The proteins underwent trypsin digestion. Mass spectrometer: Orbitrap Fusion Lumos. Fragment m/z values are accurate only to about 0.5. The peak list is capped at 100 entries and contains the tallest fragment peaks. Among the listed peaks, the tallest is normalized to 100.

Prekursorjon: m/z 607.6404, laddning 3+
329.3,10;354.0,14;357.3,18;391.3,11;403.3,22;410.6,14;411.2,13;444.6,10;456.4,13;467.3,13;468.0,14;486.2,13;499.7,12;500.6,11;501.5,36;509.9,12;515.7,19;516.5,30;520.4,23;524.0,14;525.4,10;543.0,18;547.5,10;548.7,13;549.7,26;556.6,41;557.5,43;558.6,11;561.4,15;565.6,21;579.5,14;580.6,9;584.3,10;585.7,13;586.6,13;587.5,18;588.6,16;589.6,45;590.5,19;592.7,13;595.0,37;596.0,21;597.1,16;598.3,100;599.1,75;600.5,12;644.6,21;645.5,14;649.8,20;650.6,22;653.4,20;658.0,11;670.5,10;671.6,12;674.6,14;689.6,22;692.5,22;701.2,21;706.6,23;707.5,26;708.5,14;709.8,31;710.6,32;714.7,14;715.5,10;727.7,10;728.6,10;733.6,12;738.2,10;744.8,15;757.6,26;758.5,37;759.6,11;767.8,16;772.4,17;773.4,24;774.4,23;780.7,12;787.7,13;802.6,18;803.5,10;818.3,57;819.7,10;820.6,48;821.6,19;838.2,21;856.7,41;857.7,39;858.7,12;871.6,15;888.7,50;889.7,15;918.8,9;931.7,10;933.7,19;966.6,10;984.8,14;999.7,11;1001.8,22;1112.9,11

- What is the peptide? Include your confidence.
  {"SVM[Oxidation]SSALQIDEQLQQK": "very strong, 99%"}

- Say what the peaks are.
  [(501.5, "y8^2"), (516.5, "y4"), (561.4, "b6-H2O"), (565.6, "y9^2"), (579.5, "b6"), (589.6, "b11^2"), (644.6, "y5 or b12-H2O^2"), (653.4, "b12^2"), (701.2, "y12^2 or b13-H2O^2"), (709.8, "b13^2"), (744.8, "y13^2"), (818.3, "y14^2"), (820.6, "b8"), (821.6, "b8 M+1"), (838.2, "b15^2"), (871.6, "y7-NH3"), (888.7, "y7"), (889.7, "y7 M+1"), (933.7, "b9")]

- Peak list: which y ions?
  y4, y7, y8, y9, y13 and y14.

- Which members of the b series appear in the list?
  b6, b8, b9, b11, b12, b13 and b15.